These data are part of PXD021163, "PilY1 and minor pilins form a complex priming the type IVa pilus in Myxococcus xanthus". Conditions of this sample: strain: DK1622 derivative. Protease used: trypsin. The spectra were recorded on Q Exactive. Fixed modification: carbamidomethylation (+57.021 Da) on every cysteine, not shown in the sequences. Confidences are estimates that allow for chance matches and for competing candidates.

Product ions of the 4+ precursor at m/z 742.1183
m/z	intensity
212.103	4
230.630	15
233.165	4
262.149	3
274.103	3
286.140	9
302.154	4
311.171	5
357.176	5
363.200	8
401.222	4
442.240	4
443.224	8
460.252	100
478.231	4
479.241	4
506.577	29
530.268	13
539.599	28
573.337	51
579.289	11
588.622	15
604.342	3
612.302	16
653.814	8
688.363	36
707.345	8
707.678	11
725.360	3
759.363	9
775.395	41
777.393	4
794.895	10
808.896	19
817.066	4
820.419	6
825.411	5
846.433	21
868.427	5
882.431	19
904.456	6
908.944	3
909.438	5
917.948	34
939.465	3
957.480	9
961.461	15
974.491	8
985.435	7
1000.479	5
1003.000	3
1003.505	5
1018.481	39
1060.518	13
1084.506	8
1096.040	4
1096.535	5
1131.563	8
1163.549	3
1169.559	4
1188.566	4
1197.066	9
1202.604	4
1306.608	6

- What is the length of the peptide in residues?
  27 amino acid residues.

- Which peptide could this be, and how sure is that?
  ADKYTLQHPDHPNVFALGDASDLPTSR 99%

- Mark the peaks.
  212.10 PN internal, 230.63 y4(2+), 262.15 y2, 274.10 DAS internal, 286.14 LGD internal, 311.17 PNV internal, 357.18 ALGD internal, 363.20 y3, 442.24 y4-18, 443.22 y4-17, 460.25 y4, 478.23 b4, 479.24 b8(2+), 506.58 b13(3+), 539.60 b14(3+), 573.34 y5, 588.62 b15(3+), 612.30 b16(3+), 653.81 b11(2+), 688.36 y6, 707.35 b19(3+), 707.68 b19(3+) M+1, 759.36 b13(2+), 775.40 y7, 808.90 b14(2+), 820.42 b7, 846.43 y8, 868.43 b24(3+), 882.43 b15(2+), 908.94 b16-18(2+), 909.44 b16-17(2+), 917.95 b16(2+), 939.47 b8-18, 957.48 b8, 961.46 y9, 974.49 b17(2+), 1000.48 y10-18, 1003.00 b18(2+), 1003.51 b18(2+) M+1, 1018.48 y10, 1060.52 b19(2+), 1096.04 b20(2+), 1096.54 b20(2+) M+1, 1131.56 y11, 1169.56 b10, 1197.07 b22(2+), 1202.60 y12